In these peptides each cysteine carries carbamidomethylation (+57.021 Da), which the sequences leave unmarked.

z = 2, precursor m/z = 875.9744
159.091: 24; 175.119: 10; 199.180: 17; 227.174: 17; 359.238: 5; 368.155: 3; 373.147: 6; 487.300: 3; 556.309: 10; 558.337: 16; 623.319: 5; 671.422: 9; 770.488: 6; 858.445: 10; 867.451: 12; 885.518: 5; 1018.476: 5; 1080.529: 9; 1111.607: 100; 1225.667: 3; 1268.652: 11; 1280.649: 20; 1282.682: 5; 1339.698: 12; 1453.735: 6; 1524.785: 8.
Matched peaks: 175.119: y1, 199.180: a2, 227.174: b2, 359.238: y3, 487.300: y4, 556.309: y10 2+, 558.337: y5, 623.319: b7-NH3, 671.422: y6, 770.488: y7, 867.451: precursor-NH3 2+, 885.518: y8, 1080.529: b11, 1111.607: y10, 1225.667: y11, 1282.682: y12, 1339.698: y13, 1453.735: y14, 1524.785: y15
Best match: LLANGGNPEDVLAQLAR (confidence 0.99)
Modifications: none | Elemental formula: C75H127N23O25 | Theoretical neutral mass: 1749.9373 Da | Matched intensity: 77% | Cleavages seen: 13 of 16 | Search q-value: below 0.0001 | From protein: Glutamyl-tRNA reductase (hemA, Q88PW6) | Protein positions: 364-380 | Measured neutral mass: 1749.934 Da | Order not fixed by the main ion series: P8-E9, L15-A16

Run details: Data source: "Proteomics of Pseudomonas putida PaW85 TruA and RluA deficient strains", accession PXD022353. The sample derives from Pseudomonas putida KT2440. Recorded for this sample: strain: PaW85 (KT2440 isogenic); material: whole cells; genotype: rluA deletion; medium: M9 glucose + casamino acids; time: mid-log phase. The proteins had been digested by trypsin. Instrument | LTQ Orbitrap XL.